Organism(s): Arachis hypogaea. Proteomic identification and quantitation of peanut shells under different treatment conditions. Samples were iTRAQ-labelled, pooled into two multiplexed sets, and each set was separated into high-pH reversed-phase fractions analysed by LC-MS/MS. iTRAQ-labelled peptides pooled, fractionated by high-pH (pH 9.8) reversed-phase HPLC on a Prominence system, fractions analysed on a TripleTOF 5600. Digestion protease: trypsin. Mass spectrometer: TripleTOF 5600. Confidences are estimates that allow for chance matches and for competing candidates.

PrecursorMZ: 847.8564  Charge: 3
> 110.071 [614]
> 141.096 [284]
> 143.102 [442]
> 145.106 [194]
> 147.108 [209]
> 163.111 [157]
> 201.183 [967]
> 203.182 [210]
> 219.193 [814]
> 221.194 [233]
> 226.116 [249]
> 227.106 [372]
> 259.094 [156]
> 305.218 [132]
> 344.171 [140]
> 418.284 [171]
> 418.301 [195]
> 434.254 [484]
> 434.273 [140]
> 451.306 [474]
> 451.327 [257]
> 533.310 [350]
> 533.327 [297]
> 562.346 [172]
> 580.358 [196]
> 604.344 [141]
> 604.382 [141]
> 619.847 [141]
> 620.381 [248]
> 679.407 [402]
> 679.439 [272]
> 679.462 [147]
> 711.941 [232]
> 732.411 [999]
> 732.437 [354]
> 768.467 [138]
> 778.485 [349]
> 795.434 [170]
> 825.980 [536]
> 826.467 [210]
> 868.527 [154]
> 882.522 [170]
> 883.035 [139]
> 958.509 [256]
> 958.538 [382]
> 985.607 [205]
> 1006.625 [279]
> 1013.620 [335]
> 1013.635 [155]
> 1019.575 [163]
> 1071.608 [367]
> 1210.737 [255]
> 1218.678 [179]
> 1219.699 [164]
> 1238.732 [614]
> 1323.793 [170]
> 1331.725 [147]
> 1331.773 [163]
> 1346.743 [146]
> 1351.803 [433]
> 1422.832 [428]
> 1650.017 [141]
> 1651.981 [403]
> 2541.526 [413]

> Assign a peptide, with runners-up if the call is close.
[iTRAQ8plex]-EK[iTRAQ8plex]FPQIALDLVVEK[iTRAQ8plex]
Match probability: 0.99

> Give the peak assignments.
b1 = 434.254, y2-H2O = 562.346, y2 = 580.358, y3 = 679.439, b7^2 = 711.941, b8^2 = 768.467, y4 = 778.485, b9^2 = 825.980, b10^2 = 882.522, y6 = 1006.625, b3 = 1013.620, a5 = 1210.737, b5 = 1238.732, b6 = 1351.803, b7 = 1422.832, p = 2541.526

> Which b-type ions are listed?
b1, b3, b5, b6, b7, b8, b9 and b10.

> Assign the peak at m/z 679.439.
m/z 679.439, ion y3, the last 3 residues (VEK), charge 1+.

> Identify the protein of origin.
C2H2-type domain-containing protein (Ahy_A08g039428, A0A445BWA0), residues 63 to 76 (other genes whose proteins hold it: 1).

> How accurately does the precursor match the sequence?
The error is +5.0 ppm relative to the theoretical m/z of 847.8521.